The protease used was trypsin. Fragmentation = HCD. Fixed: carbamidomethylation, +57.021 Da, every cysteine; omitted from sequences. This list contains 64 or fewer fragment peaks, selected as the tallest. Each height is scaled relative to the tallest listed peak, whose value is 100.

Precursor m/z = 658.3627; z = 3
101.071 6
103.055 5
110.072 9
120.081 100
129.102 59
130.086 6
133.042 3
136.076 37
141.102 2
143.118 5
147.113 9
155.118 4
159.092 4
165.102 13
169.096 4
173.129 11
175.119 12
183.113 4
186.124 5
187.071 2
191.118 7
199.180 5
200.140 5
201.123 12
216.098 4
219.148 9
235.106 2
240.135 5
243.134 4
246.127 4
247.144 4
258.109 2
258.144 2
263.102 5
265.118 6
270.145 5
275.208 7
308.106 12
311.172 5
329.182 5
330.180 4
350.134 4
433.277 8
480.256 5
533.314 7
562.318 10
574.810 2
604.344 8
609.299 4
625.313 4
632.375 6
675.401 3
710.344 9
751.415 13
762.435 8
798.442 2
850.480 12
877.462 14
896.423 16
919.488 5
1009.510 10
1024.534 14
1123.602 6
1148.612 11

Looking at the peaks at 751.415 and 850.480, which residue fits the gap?
Taking the difference yields 99.065, in agreement with valine (V), residue mass 99.068.

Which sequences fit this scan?
1. AFKGSIFVVFDSIESAKK (confidence 98%)

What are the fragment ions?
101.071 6 unknown
103.055 5 unknown
110.072 9 unknown
120.081 100 Imm-F
129.102 59 y1-18
130.086 6 y1-17
133.042 3 unknown
136.076 37 unknown
141.102 2 unknown
143.118 5 unknown
147.113 9 y1
155.118 4 unknown
159.092 4 unknown
165.102 13 b3-18^2+
169.096 4 unknown
173.129 11 int SI-28
175.119 12 unknown
183.113 4 int SI-18
186.124 5 int KG
187.071 2 unknown
191.118 7 a2
199.180 5 unknown
200.140 5 int AK
201.123 12 int SI
216.098 4 unknown
219.148 9 int FV-28
235.106 2 int FD-28
240.135 5 int GSI-18
243.134 4 int IE
246.127 4 unknown
247.144 4 int FV
258.109 2 unknown
258.144 2 int GSI
263.102 5 int FD
265.118 6 unknown
270.145 5 unknown
275.208 7 y2
308.106 12 unknown
311.172 5 unknown
329.182 5 unknown
330.180 4 b3-17
350.134 4 int FDS
433.277 8 y4
480.256 5 unknown
533.314 7 unknown
562.318 10 y5
574.810 2 unknown
604.344 8 b6
609.299 4 unknown
625.313 4 unknown
632.375 6 unknown
675.401 3 y6
710.344 9 unknown
751.415 13 b7
762.435 8 y7
798.442 2 unknown
850.480 12 b8
877.462 14 y8
896.423 16 unknown
919.488 5 unknown
1009.510 10 unknown
1024.534 14 y9
1123.602 6 y10
1148.612 11 unknown

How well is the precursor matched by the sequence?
-0.4 ppm, based on a calculated m/z of 658.3629.

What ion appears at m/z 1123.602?
The annotation at m/z 1123.602 is y10, which stands for the last 10 residues (VFDSIESAKK), charge 1+.

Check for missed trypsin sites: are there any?
2 missed, following K3 and K17.

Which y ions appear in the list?
y1, y2, y4, y5, y6, y7, y8, y9 and y10.